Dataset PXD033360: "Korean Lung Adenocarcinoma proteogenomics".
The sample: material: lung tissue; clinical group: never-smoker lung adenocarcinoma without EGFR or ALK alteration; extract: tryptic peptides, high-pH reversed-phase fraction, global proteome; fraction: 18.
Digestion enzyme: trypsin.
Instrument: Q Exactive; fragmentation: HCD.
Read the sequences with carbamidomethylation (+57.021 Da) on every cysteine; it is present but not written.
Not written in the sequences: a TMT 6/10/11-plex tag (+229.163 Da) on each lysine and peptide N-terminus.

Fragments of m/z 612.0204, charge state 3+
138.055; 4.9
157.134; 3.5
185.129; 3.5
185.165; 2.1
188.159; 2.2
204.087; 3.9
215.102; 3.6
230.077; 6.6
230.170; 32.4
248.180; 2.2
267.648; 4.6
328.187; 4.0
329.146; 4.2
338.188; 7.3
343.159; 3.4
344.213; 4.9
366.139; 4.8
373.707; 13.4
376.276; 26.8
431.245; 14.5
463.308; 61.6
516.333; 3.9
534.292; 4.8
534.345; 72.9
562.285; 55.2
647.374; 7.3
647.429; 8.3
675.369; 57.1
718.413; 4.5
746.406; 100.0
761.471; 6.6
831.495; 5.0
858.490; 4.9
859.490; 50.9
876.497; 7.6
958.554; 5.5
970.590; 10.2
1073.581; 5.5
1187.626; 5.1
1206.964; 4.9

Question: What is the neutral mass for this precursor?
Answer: The expression (m/z − 1.00728) × 3 evaluates to 1833.039 Da.

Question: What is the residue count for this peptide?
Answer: It contains 13 residues.

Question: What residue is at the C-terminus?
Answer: That is lysine (K).

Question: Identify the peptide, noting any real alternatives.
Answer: NSMIALVDNLASK - confident

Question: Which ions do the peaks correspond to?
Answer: {"int IA-CO": 157.134, "int IA": 185.129, "int VD": 215.102, "int DN": 230.077, "tag ion": 230.170, "int LVD": 328.187, "int VDN": 329.146, "int DNL": 343.159, "b1": 344.213, "y1": 376.276, "b2": 431.245, "y2": 463.308, "y3-H2O": 516.333, "a3": 534.292, "y3": 534.345, "b3": 562.285, "a4": 647.374, "y4": 647.429, "b4": 675.369, "a5": 718.413, "b5": 746.406, "y5": 761.471, "a6": 831.495, "y6-H2O": 858.490, "b6": 859.490, "y6": 876.497, "b7": 958.554, "b8": 1073.581, "b9": 1187.626}

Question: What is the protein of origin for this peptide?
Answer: Unconventional myosin-Id (MYO1D, O94832), residues 570 to 582.

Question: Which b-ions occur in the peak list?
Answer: b1, b2, b3, b4, b5, b6, b7, b8 and b9.

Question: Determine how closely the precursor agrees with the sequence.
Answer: Since the calculated m/z is 612.0218, the error works out to -2.3 ppm.